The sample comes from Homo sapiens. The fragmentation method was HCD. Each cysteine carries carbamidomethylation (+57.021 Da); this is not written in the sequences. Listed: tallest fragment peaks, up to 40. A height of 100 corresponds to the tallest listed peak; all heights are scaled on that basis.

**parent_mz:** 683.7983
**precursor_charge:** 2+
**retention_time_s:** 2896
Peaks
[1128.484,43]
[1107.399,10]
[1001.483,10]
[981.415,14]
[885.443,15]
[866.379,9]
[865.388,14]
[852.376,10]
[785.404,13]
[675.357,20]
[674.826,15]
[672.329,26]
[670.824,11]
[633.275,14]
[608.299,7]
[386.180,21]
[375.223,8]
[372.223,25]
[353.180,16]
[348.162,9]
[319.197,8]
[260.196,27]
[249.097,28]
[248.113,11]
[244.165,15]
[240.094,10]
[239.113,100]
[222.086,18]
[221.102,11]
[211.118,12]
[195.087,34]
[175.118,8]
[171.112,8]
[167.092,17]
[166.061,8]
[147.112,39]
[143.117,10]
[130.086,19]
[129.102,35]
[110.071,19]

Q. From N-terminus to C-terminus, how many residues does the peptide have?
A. 11 amino acid residues.

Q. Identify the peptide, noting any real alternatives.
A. THFETTCN(+0.98)DIK
Estimated probability: 99%

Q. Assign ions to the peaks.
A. 110.071 imm. H; 129.102 y1-H2O; 130.086 y1-NH3; 147.112 y1; 211.118 a2; 221.102 b2-H2O; 239.113 b2; 260.196 y2; 375.223 y3; 386.180 b3; 633.275 y10(2+); 852.376 y7; 981.415 y8; 1107.399 b9; 1128.484 y9

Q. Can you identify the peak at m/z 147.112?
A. The signal at m/z 147.112 corresponds to y1, namely the last residue (K), charge 1+.

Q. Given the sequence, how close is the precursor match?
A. The theoretical value, m/z 683.8008, yields a relative error of -3.7 ppm.

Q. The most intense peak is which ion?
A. The annotation at m/z 239.113 is b2, which stands for the first 2 residues (TH), charge 1+.

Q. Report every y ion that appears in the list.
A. y1, y2, y3, y7, y8, y9 and y10.